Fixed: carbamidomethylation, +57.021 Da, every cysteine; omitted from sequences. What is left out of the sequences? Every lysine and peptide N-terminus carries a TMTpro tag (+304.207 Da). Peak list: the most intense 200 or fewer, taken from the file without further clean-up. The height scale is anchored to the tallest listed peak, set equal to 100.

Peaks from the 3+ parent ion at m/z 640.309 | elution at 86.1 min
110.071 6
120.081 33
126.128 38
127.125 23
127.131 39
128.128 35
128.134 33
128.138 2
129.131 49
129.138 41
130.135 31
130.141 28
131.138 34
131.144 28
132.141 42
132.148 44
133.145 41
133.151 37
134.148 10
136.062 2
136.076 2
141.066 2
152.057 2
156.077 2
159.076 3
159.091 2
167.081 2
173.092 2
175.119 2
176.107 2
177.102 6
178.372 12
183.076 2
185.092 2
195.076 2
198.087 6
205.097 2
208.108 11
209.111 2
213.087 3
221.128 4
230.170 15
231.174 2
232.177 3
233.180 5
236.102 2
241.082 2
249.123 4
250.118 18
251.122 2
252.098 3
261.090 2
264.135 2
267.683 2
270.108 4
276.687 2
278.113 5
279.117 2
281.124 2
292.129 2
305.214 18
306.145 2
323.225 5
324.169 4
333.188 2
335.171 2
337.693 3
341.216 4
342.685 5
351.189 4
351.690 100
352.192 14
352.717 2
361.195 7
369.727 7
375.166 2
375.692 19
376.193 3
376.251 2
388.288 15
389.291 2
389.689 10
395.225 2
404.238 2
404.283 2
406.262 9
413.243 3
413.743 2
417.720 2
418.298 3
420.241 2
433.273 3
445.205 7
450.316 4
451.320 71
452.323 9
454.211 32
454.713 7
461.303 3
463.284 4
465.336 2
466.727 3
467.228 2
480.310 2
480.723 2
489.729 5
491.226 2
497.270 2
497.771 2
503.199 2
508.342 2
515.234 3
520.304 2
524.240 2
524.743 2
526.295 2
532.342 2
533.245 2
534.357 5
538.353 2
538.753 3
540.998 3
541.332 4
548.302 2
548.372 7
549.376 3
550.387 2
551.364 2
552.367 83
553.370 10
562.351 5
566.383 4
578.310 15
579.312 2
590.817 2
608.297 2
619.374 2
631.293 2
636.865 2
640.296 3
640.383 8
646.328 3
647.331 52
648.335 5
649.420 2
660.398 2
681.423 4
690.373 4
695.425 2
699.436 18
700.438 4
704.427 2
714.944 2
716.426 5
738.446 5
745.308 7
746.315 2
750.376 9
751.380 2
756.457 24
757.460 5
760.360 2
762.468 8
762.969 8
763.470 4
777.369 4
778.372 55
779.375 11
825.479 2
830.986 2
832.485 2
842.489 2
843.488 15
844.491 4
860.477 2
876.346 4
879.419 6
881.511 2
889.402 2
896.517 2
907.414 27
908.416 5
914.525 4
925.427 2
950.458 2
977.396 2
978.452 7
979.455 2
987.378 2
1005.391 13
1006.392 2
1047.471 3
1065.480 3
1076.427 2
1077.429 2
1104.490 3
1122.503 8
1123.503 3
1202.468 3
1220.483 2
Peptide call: TGDS[Phospho]MEASGFTK, secure
Mods: phosphorylation on S4; Matched intensity: 67%; Bonds covered: 11 of 11; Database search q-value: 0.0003; Species: Mus musculus; Precursor neutral mass: 1917.905 Da
Peak labels: {"120.081": "immonium F", "126.128": "reporter", "127.125": "reporter", "127.131": "reporter", "128.128": "reporter", "128.134": "reporter", "128.138": "reporter", "129.131": "reporter", "129.138": "reporter", "130.135": "reporter", "130.141": "reporter", "131.138": "reporter", "131.144": "reporter", "132.141": "reporter", "132.148": "reporter", "133.145": "reporter", "133.151": "reporter", "134.148": "reporter", "141.066": "AS-H2O internal", "159.076": "AS internal", "177.102": "GF-CO internal", "205.097": "GF internal", "221.128": "FT-CO internal", "249.123": "FT internal", "261.090": "ME internal", "267.683": "y2-H2O(2+)", "276.687": "y2(2+)", "292.129": "SGF internal", "305.214": "tag ion", "306.145": "GFT internal", "341.216": "y3-H2O(2+)", "369.727": "y4-H2O(2+)", "406.262": "b1", "413.243": "y5-H2O(2+)", "413.743": "y5-H2O(2+) M+1", "451.320": "y1", "452.323": "y1 M+1", "463.284": "b2", "534.357": "y2-H2O", "552.367": "y2", "553.370": "y2 M+1", "578.310": "b3", "579.312": "b3 M+1", "647.331": "b4-H3PO4", "648.335": "b4-H3PO4 M+1", "681.423": "y3-H2O", "699.436": "y3", "700.438": "y3 M+1", "738.446": "y4-H2O", "745.308": "b4", "746.315": "b4 M+1", "756.457": "y4", "757.460": "y4 M+1", "778.372": "b5-H3PO4", "779.375": "b5-H3PO4 M+1", "825.479": "y5-H2O", "843.488": "y5", "844.491": "y5 M+1", "876.346": "b5", "896.517": "y6-H2O", "907.414": "b6-H3PO4", "908.416": "b6-H3PO4 M+1", "914.525": "y6", "977.396": "a6", "978.452": "b7-H3PO4", "979.455": "b7-H3PO4 M+1", "987.378": "b6-H2O", "1005.391": "b6", "1006.392": "b6 M+1", "1065.480": "b8-H3PO4", "1076.427": "b7", "1077.429": "b7 M+1", "1122.503": "b9-H3PO4", "1123.503": "b9-H3PO4 M+1", "1202.468": "b9-H2O", "1220.483": "b9"}

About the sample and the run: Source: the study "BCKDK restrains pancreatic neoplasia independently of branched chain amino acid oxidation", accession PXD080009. The sample is from Mus musculus. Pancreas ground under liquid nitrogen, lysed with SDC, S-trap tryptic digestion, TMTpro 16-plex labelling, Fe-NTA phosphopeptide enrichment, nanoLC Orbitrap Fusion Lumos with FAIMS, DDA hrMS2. Sample details: material: pancreas tissue; extract: phosphopeptide enrichment (Fe-NTA). Protein digestion was performed with trypsin. MS/MS on Orbitrap Fusion Lumos, fragmentation by HCD.